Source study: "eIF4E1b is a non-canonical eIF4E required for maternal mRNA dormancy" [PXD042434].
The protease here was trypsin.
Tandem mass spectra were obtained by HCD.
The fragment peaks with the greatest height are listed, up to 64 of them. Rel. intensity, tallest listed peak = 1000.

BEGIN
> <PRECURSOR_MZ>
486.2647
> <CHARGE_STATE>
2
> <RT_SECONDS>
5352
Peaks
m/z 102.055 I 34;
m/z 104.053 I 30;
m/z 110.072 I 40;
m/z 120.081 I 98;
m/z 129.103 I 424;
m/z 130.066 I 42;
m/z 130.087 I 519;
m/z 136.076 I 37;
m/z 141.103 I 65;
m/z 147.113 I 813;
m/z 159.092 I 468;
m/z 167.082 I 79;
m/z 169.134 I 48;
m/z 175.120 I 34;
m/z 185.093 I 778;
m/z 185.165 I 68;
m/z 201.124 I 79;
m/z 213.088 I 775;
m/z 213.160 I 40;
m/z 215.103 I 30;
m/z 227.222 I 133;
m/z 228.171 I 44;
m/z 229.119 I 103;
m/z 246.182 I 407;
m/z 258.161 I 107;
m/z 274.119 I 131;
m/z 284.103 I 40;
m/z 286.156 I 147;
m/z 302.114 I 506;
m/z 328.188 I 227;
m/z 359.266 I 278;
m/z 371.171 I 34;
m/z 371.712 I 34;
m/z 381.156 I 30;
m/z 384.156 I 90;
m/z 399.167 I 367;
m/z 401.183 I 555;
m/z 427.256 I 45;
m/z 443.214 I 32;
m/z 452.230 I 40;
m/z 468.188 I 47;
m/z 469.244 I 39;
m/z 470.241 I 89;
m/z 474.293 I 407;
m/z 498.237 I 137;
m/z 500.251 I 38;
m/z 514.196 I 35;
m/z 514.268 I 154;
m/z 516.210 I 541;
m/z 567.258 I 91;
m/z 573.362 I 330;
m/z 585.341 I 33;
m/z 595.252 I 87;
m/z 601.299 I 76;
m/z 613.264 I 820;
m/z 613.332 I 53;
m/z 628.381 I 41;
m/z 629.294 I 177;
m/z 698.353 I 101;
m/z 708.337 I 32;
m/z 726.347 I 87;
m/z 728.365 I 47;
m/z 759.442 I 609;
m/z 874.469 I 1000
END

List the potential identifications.
PDWVDIVK
Estimated probability: 0.99

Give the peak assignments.
129.103 is y1-H2O, 130.087 is y1-NH3, 147.113 is y1, 159.092 is imm W, 185.093 is a2, 185.165 is internal IV-CO, 201.124 is internal DI-CO, 213.088 is b2, 213.160 is internal IV, 215.103 is internal VD, 228.171 is y2-H2O, 229.119 is internal DI, 246.182 is y2, 258.161 is internal WV-CO, 274.119 is internal DW-CO, 286.156 is internal WV, 302.114 is internal DW, 328.188 is internal VDI, 359.266 is y3, 371.171 is a3, 371.712 is y6-NH3++, 381.156 is b3-H2O, 399.167 is b3, 401.183 is internal DWV, 427.256 is internal VDIV, 470.241 is a4, 474.293 is y4, 498.237 is b4, 514.268 is internal WVDI, 516.210 is internal DWVD, 573.362 is y5, 595.252 is b5-H2O, 613.264 is b5, 698.353 is a6, 708.337 is b6-H2O, 726.347 is b6, 759.442 is y6, 874.469 is y7